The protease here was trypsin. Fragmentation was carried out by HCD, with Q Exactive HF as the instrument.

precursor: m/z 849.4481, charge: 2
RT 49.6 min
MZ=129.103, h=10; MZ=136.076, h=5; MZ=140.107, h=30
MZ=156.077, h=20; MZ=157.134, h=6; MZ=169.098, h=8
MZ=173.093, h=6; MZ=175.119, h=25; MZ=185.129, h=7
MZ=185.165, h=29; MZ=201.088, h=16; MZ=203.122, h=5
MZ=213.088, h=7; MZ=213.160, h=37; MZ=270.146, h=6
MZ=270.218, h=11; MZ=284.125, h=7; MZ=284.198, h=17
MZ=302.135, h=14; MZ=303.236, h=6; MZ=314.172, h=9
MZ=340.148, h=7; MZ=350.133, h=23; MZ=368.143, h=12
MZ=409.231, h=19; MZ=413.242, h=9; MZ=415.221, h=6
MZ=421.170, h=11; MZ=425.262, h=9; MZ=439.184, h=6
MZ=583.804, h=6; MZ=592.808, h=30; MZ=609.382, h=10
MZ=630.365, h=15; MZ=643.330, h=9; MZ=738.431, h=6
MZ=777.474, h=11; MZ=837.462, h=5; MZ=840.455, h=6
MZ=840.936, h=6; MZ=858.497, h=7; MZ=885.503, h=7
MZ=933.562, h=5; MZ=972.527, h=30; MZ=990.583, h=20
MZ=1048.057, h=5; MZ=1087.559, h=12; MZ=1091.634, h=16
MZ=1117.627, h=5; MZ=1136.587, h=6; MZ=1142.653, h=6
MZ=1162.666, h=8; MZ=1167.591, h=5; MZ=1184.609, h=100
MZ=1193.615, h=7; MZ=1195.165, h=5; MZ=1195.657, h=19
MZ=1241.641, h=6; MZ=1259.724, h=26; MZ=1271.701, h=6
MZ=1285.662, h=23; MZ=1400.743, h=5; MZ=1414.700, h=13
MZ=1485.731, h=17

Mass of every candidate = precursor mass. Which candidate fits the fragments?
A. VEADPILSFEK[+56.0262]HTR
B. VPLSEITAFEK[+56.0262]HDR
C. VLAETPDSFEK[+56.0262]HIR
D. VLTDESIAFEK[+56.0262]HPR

Option C: VLAETPDSFEK[+56.0262]HIR. Number of matched b and y ions: 3 for A, 3 for B, 16 for C and 4 for D.

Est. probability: 0.90
Fragment assignments:
- 157.134: int LA-CO
- 173.093: int AE-CO
- 175.119: y1
- 185.129: int LA
- 185.165: a2
- 201.088: int AE
- 213.088: int PD
- 213.160: b2
- 284.125: int AET-H2O
- 284.198: b3
- 302.135: int AET
- 314.172: int EK[+56.0262]
- 350.133: int DSF
- 413.242: b4
- 415.221: int LAET
- 425.262: y3
- 583.804: y9-H2O++
- 592.808: y9++
- 609.382: y4
- 643.330: y10++
- 738.431: y5
- 840.455: precursor-H2O++
- 840.936: precursor-NH3++
- 885.503: y6
- 972.527: y7
- 1087.559: y8
- 1167.591: y9-NH3
- 1184.609: y9
- 1285.662: y10
- 1414.700: y11
- 1485.731: y12